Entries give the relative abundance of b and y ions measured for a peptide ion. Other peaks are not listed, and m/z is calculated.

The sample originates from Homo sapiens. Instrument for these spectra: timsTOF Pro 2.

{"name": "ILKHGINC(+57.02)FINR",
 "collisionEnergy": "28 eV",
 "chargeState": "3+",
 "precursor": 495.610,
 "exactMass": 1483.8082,
 "mzs": [289.16,355.18,402.25,412.20,497.25,549.31,549.35,565.78,629.83,662.43,686.37,709.35,776.48,823.39,993.49,1083.58,1130.55],
 "intensities": [100.0,8.5,36.5,28.8,32.2,44.1,20.3,47.5,17.8,24.6,30.5,61.0,9.3,24.6,52.5,22.0,40.7],
 "assignment": ["y2","y5(2+)","y3","y6(2+)","y8(2+)","y4","b5","y9(2+)","y10(2+)","b6","y11(2+)","y5","b7","y6","y8","b9","y9"]}

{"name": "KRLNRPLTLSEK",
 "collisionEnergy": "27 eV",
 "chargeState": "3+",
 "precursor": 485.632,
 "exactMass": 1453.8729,
 "mzs": [334.72,363.19,476.27,490.31,512.33,546.85,577.32,590.37,654.89,663.90,668.43,690.40],
 "intensities": [68.3,36.7,21.7,100.0,18.3,65.0,41.7,36.7,73.3,78.3,100.0,20.0],
 "assignment": ["b5(2+)","y3","y4","b8(2+)","b4","b9(2+)","y5","b10(2+)","b11(2+)","y11(2+)","b5","y6"]}

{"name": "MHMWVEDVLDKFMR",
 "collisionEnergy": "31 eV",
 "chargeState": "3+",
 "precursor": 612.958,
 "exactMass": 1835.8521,
 "mzs": [269.11,400.15,405.22,453.23,454.75,465.19,512.27,576.79,581.32,586.23,626.32,685.29,696.35,784.88,809.43,853.41,908.50,929.36,1023.53,1028.43,1152.57,1251.64,1437.72],
 "intensities": [17.8,66.7,29.5,28.7,24.8,47.3,16.3,18.6,31.8,31.0,20.2,10.9,34.1,58.9,100.0,48.8,31.0,22.5,55.0,9.3,52.0,20.2,57.4],
 "assignment": ["b2","b3","y6(2+)","y3","y7(2+)","b7(2+)","y8(2+)","y9(2+)","y4","b4","y10(2+)","b5","y5","y12(2+)","y6","y13(2+)","y7","b7","y8","b8","y9","y10","y11"]}

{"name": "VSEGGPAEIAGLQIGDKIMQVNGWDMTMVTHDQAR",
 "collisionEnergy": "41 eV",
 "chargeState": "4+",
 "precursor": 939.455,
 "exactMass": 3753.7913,
 "mzs": [374.21,430.19,489.24,626.30,727.35,826.42,880.90,957.46,1188.55,1189.55,1304.57],
 "intensities": [23.2,10.5,25.3,23.2,55.8,40.0,100.0,10.5,56.8,33.7,36.8],
 "assignment": ["y3","b5","y4","y5","y6","y7","y15(2+)","y8","y20(2+)","y10","y11"]}

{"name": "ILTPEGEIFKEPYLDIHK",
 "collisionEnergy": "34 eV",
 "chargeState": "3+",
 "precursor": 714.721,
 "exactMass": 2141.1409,
 "mzs": [227.18,284.17,328.22,397.26,443.25,507.77,512.28,625.37,645.35,701.89,740.38,766.41,788.43,794.92,853.47,859.44,885.48,907.97,958.49,998.52,1014.53,1015.04,1128.63,1142.62,1257.67,1289.69,1531.82],
 "intensities": [20.1,43.2,51.1,38.8,45.3,8.6,7.9,18.7,23.7,53.2,41.7,36.7,16.6,46.0,7.9,32.4,66.9,100.0,94.2,24.5,16.6,7.2,7.2,37.4,7.2,18.0,30.2],
 "assignment": ["b2","y2","b3","y3","y7(2+)","y8(2+)","y4","y5","y10(2+)","y11(2+)","b7","y12(2+)","y6","y13(2+)","b8","y14(2+)","y7","y15(2+)","y16(2+)","b17(2+)","y8","y17(2+)","b10","y9","b11","y10","y12"]}

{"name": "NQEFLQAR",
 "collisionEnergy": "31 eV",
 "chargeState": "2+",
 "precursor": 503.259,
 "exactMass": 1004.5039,
 "mzs": [243.11,246.16,372.15,374.21,487.30,634.37,760.36,763.41,831.40],
 "intensities": [21.3,20.9,20.5,58.5,85.9,100.0,4.2,39.2,5.3],
 "assignment": ["b2","y2","b3","y3","y4","y5","b6","y6","b7"]}

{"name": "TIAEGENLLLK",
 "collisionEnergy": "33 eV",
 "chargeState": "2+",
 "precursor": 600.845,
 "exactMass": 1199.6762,
 "mzs": [286.18,373.28,600.41,786.47,915.51,986.55],
 "intensities": [69.4,72.2,66.7,94.4,100.0,63.9],
 "assignment": ["b3","y3","y5","y7","y8","y9"]}

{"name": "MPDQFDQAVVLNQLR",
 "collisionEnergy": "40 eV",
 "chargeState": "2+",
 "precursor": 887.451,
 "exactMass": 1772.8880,
 "mzs": [416.26,472.19,530.30,619.25,643.39,734.28,742.46,841.53,862.34,912.56,933.38,1032.45,1040.62,1155.65,1244.60,1430.78,1545.80],
 "intensities": [66.1,90.3,79.1,100.0,62.9,16.1,17.7,80.7,43.6,74.2,16.1,85.5,40.3,16.1,16.1,37.1,54.8],
 "assignment": ["y3","b4","y4","b5","y5","b6","y6","y7","b7","y8","b8","b9","y9","y10","b11","y12","y13"]}

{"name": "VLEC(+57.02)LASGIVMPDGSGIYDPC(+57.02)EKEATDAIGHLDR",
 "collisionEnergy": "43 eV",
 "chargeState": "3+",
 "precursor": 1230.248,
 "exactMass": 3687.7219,
 "mzs": [540.29,686.35,773.39,830.41,856.41,943.49,1042.56,1068.54,1173.60,1258.57,1324.09,1373.63,1454.66,1502.19,1537.71,1546.72],
 "intensities": [15.4,32.3,33.8,64.6,35.4,32.3,16.9,15.4,40.0,83.1,75.4,15.4,100.0,40.0,16.9,61.5],
 "assignment": ["y4","b6","b7","b8","y15(2+)","b9","b10","y10","b11","y23(2+)","y24(2+)","y25(2+)","b27(2+)","y28(2+)","y29(2+)","b29(2+)"]}

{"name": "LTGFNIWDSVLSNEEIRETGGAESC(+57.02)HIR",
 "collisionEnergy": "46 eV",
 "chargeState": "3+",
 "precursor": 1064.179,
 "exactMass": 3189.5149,
 "mzs": [493.73,646.36,743.36,807.89,832.44,872.40,947.46,972.95,1122.54,1180.05,1246.65,1273.09,1460.19,1488.70],
 "intensities": [100.0,91.9,43.6,17.7,45.2,17.7,41.9,98.4,37.1,35.5,24.2,59.7,77.4,37.1],
 "assignment": ["y9(2+)","b6","y13(2+)","y14(2+)","b7","y7","b8","y17(2+)","y20(2+)","y21(2+)","b11","y22(2+)","y25(2+)","y26(2+)"]}

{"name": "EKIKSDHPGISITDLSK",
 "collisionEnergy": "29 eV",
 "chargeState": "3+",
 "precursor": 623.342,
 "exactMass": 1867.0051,
 "mzs": [258.14,347.23,371.23,419.72,462.26,468.25,496.76,515.79,553.30,563.30,584.32,596.82,641.84,676.39,685.35,701.38,703.89,749.40,761.40,763.42,805.94,817.94,838.44,861.46,876.50,933.53,935.49,1030.58,1105.60,1167.64,1305.72],
 "intensities": [24.2,22.6,10.5,8.1,14.9,14.9,12.1,100.0,48.0,13.7,13.3,29.4,9.7,14.5,30.2,4.0,32.3,38.7,4.8,39.1,9.3,9.7,48.8,39.1,10.9,19.0,16.9,12.1,9.7,16.5,20.6],
 "assignment": ["b2","y3","b3","b7(2+)","y4","b8(2+)","b9(2+)","y10(2+)","b10(2+)","y5","y11(2+)","b11(2+)","y12(2+)","y6","y13(2+)","b6","b13(2+)","y14(2+)","b14(2+)","y7","y15(2+)","b15(2+)","b7","b16(2+)","y8","y9","b8","y10","b10","y11","b12"]}

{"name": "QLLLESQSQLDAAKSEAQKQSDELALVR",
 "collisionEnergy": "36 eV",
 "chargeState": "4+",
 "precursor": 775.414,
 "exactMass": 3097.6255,
 "mzs": [242.15,355.23,387.27,458.31,515.78,571.39,579.83,597.36,643.86,679.38,700.44,743.90,787.41,815.46,851.46,886.98,899.48,902.49,922.50,980.01,1027.54,1030.55,1036.55,1100.58,1144.10,1158.65,1200.11,1208.13,1286.71,1357.74],
 "intensities": [17.9,93.2,34.2,41.0,21.4,52.1,32.5,38.5,8.5,8.5,45.3,29.1,20.5,39.3,19.7,51.3,17.1,9.4,57.3,100.0,19.7,19.7,37.6,28.2,57.3,18.8,39.3,26.5,29.1,22.2],
 "assignment": ["b2","b3","y3","y4","y9(2+)","y5","y10(2+)","b5","y11(2+)","y12(2+)","y6","y13(2+)","y14(2+)","y7","y15(2+)","y16(2+)","b8","y8","y17(2+)","y18(2+)","b9","y9","y19(2+)","y20(2+)","y21(2+)","y10","b22(2+)","y22(2+)","y11","y12"]}